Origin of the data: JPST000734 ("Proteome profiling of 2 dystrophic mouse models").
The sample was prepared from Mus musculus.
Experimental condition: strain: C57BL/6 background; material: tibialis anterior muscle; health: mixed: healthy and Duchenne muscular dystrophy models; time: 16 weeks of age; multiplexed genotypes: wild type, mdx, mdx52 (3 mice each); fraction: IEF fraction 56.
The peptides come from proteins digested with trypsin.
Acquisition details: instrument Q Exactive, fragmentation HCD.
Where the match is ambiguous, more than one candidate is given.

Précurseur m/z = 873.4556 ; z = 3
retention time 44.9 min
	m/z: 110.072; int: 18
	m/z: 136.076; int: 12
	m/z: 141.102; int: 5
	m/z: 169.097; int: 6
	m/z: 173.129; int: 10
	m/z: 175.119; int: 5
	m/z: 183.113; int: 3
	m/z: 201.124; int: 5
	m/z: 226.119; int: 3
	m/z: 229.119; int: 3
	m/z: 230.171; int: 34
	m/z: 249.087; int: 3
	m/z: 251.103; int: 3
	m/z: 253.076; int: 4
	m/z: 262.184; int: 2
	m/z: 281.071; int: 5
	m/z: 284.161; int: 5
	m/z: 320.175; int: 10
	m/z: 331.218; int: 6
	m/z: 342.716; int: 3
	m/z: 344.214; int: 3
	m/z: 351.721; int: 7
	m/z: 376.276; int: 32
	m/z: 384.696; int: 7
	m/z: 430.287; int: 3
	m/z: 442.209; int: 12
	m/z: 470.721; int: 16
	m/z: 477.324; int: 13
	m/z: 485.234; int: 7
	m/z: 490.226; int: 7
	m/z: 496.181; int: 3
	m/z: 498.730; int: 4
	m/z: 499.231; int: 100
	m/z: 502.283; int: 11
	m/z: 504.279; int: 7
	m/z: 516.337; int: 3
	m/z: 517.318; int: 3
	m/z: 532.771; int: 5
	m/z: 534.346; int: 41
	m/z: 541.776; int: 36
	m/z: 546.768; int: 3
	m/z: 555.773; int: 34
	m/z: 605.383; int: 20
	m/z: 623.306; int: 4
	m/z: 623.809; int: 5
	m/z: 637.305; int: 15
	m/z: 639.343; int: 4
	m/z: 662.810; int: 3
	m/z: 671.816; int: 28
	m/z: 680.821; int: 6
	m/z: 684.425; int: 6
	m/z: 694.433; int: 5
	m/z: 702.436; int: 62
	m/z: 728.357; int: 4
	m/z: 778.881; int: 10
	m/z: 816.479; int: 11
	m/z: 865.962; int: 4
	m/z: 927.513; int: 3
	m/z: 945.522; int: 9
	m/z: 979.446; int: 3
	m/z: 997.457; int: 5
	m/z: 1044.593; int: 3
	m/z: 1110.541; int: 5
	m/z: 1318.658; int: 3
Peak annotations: 376.28: y1+ +K(tmt), 477.32: y2+ +T, 534.35: y3+ +G, 605.38: y4+ +A, 702.44: y5+ +P, 351.72: y5++, 816.48: y6+ +N, 945.52: y7+ +E, 1044.59: y8+ +V, 344.21: b1+ +(tmt)-N, 639.34: b4+ +AAH(ox), 320.18: b4++, 384.70: b5++ +E, 442.21: b6++ +D, 470.72: b7++ +G, 997.46: b8+ +G, 499.23: b8++, 1110.54: b9+ +I, 555.77: b9++, 637.31: b10++ +Y, 680.82: b11++ +S, 516.34: y3-H2O+, 517.32: y3-NH3+, 684.43: y5-H2O+, 342.72: y5-H2O++, 927.51: y7-H2O+, 979.45: b8-H2O+, 490.23: b8-H2O++, 546.77: b9-H2O++, 671.82: b11-H2O++, 728.36: b12-H2O++, 778.88: b13-H2O++, 141.10: PA-CO internal, 169.10: PA internal, 173.13: SL-CO internal, 183.11: SL-H2O internal, 201.12: SL internal, 226.12: PAG internal, 229.12: VE internal, 251.10: YS internal, 110.07: immonium H, 136.08: immonium Y, 230.17: cleaved tag
Ranking: {"(tmt)-NAAH(ox)EDGGIYSLTVENPAGTK(tmt)": 0.25}